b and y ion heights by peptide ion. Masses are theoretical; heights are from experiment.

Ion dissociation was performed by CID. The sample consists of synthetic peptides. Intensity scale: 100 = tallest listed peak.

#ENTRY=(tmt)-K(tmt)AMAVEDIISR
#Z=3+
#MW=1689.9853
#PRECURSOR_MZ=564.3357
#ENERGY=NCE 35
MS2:
(175.119 | 3) (y1)
(262.151 | 1) (y2)
(294.218 | 4) (b1^2)
(329.736 | 8) (b2^2)
(375.235 | 1) (y3)
(395.257 | 14) (b3^2)
(430.775 | 15) (b4^2)
(480.309 | 10) (b5^2)
(488.319 | 36) (y4)
(544.831 | 14) (b6^2)
(602.344 | 100) (b7^2)
(603.346 | 25) (y5)
(658.886 | 25) (b8^2)
(732.389 | 8) (y6)
(758.944 | 3) (b10^2)
(831.457 | 4) (y7)
(902.494 | 4) (y8)
(1033.535 | 1) (y9)
(1104.572 | 1) (y10)

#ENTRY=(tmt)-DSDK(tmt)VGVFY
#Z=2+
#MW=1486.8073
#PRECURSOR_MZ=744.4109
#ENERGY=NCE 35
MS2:
(329.150 | 3) (y2)
(345.197 | 9) (b1)
(432.229 | 3) (b2)
(452.761 | 12) (b4^2)
(502.295 | 20) (b5^2)
(530.806 | 61) (b6^2)
(547.256 | 53) (b3)
(580.340 | 100) (b7^2)
(653.874 | 74) (b8^2)
(904.514 | 3) (b4)
(941.566 | 42) (y6)
(1003.582 | 4) (b5)
(1056.593 | 2) (y7)
(1060.604 | 3) (b6)
(1143.625 | 10) (y8)
(1159.672 | 4) (b7)

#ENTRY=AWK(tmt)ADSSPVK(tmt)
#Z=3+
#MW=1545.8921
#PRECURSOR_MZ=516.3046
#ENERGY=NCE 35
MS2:
(258.124 | 5) (b2)
(286.702 | 64) (y3^2)
(308.194 | 6) (b3^2)
(330.218 | 17) (y4^2)
(343.713 | 3) (b4^2)
(373.734 | 4) (y5^2)
(376.276 | 45) (y1)
(401.226 | 25) (b5^2)
(431.248 | 6) (y6^2)
(444.742 | 16) (b6^2)
(466.766 | 6) (y7^2)
(475.344 | 23) (y2)
(488.258 | 72) (b7^2)
(536.785 | 5) (b8^2)
(572.397 | 100) (y3)
(586.319 | 13) (b9^2)
(615.382 | 7) (b3)
(645.395 | 16) (y8^2)
(659.429 | 16) (y4)
(686.419 | 8) (b4)
(738.435 | 1) (y9^2)
(746.461 | 16) (y5)
(801.446 | 9) (b5)
(861.488 | 3) (y6)
(888.478 | 7) (b6)
(975.510 | 20) (b7)

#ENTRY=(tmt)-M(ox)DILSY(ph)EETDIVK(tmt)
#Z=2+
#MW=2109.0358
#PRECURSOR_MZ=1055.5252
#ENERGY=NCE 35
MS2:
(376.276 | 100) (y1)
(377.206 | 24) (b1)
(475.344 | 32) (y2)
(492.233 | 21) (b2)
(531.798 | 1) (y7^2)
(588.428 | 63) (y3)
(605.317 | 28) (b3)
(653.312 | 5) (y8^2)
(696.828 | 2) (y9^2)
(703.455 | 19) (y4)
(718.401 | 31) (b4)
(753.371 | 9) (y10^2)
(804.503 | 25) (y5)
(805.433 | 12) (b5)
(809.913 | 3) (y11^2)
(933.545 | 18) (y6)
(1048.462 | 1) (b6)
(1062.588 | 13) (y7)
(1177.505 | 10) (b7)
(1305.618 | 25) (y8)
(1306.548 | 25) (b8)
(1392.650 | 22) (y9)
(1407.595 | 5) (b9)
(1505.734 | 37) (y10)
(1522.622 | 40) (b10)
(1618.818 | 41) (y11)
(1635.706 | 13) (b11)
(1733.845 | 15) (y12)
(1734.775 | 28) (b12)

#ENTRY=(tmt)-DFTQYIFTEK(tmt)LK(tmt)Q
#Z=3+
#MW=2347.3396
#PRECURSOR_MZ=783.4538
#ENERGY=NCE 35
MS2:
(345.197 | 41) (b1)
(487.842 | 52) (y4^2)
(492.266 | 24) (b2)
(504.334 | 48) (y2)
(552.363 | 14) (y5^2)
(593.313 | 28) (b3)
(602.887 | 31) (y6^2)
(617.418 | 48) (y3)
(676.421 | 59) (y7^2)
(721.372 | 72) (b4)
(732.963 | 38) (y8^2)
(814.495 | 41) (y9^2)
(866.472 | 100) (b10^2)
(878.524 | 31) (y10^2)
(884.435 | 83) (b5)
(923.014 | 72) (b11^2)
(929.048 | 59) (y11^2)
(974.676 | 28) (y4)
(997.519 | 62) (b6)
(1002.582 | 83) (y12^2)
(1101.642 | 7) (b12^2)
(1103.719 | 21) (y5)
(1144.588 | 28) (b7)
(1204.767 | 24) (y6)
(1245.635 | 7) (b8)
(1351.835 | 28) (y7)
(1374.678 | 14) (b9)
(1464.919 | 7) (y8)

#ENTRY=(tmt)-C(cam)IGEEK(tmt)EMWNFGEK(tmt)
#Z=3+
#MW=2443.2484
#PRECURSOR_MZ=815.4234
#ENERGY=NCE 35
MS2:
(376.276 | 38) (y1)
(390.201 | 27) (b1)
(412.229 | 2) (y5^2)
(503.285 | 13) (b2)
(505.318 | 11) (y2)
(560.306 | 9) (b3)
(562.340 | 51) (y3)
(588.328 | 20) (b6^2)
(652.850 | 88) (b7^2)
(689.349 | 33) (b4)
(709.408 | 44) (y4)
(718.370 | 75) (b8^2)
(818.392 | 7) (b5)
(823.451 | 25) (y5)
(868.431 | 100) (b10^2)
(878.461 | 30) (y10^2)
(941.965 | 43) (b11^2)
(942.982 | 19) (y11^2)
(970.476 | 20) (b12^2)
(971.493 | 64) (y12^2)
(1009.530 | 37) (y6)
(1028.035 | 27) (y13^2)
(1034.997 | 26) (b13^2)
(1140.571 | 27) (y7)
(1175.649 | 2) (b6)
(1269.614 | 9) (y8)
(1304.692 | 3) (b7)
(1435.733 | 5) (b8)
(1621.812 | 1) (b9)
(1735.855 | 2) (b10)